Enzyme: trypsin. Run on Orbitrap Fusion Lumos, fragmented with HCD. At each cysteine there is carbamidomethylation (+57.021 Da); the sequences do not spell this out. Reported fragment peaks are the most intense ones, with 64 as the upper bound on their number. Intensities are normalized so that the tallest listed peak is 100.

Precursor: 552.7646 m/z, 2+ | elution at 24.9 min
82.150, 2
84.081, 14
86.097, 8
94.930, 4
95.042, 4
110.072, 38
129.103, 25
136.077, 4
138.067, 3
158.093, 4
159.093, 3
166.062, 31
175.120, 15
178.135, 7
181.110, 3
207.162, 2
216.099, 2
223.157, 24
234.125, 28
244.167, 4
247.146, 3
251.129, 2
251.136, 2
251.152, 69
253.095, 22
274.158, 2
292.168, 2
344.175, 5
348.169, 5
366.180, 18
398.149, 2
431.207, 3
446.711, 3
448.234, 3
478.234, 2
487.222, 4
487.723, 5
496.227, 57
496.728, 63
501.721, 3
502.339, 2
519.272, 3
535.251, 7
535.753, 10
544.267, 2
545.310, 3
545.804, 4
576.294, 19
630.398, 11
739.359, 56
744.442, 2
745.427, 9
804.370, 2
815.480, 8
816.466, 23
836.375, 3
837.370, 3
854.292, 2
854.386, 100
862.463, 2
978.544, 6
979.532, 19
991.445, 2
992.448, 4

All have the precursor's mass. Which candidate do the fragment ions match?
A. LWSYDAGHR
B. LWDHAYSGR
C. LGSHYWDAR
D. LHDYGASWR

Which one? D, LHDYGASWR. Matched fragment ions of the b and y series: 3 for A, 3 for B, 3 for C and 10 for D.

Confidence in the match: 99%
Fragment matches: 175.120 y1 +R | 448.234 y3 +SW | 519.272 y4 +A | 576.294 y5 +G | 739.359 y6 +Y | 854.386 y7 +D | 991.445 y8 +H | 496.227 y8^2+ | 251.152 b2 +LH | 366.180 b3 +D | 158.093 y1-NH3 | 344.175 y2-NH3 | 431.207 y3-NH3 | 251.136 y4-H2O^2+ | 836.375 y7-H2O | 487.222 y8-H2O^2+ | 348.169 b3-H2O | 223.157 a2 | 216.099 int GAS | 253.095 int HD | 86.097 immonium L/I | 110.072 immonium H | 136.077 immonium Y | 159.093 immonium W | 496.728 y8^2+ 13C